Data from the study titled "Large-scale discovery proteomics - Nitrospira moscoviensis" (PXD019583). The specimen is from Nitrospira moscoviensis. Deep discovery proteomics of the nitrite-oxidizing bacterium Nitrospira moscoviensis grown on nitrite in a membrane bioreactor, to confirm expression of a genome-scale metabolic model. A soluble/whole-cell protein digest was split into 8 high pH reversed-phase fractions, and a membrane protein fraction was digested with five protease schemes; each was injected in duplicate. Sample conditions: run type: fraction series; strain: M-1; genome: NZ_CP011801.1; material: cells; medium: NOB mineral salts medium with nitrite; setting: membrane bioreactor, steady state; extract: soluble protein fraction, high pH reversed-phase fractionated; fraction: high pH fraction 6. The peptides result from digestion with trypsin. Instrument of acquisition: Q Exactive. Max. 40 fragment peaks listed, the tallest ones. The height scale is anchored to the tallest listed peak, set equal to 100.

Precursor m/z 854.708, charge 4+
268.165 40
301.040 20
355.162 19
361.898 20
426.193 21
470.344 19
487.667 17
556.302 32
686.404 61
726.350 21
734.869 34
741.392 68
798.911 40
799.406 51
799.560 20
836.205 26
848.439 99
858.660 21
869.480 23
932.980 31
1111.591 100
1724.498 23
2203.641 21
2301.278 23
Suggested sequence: KVEITSQNHNFAVQVPAVATGIPEQAPVIETK
Est. probability: 60%
Fragment assignments: [(268.165, "VPA internal"), (355.162, "PEQ internal"), (426.193, "PEQA internal"), (556.302, "y(10)++"), (686.404, "y(6)"), (734.869, "b(13)++"), (798.911, "b(14)++"), (799.406, "b(14)++ 13C"), (848.439, "b(15)++"), (1111.591, "y(10)")]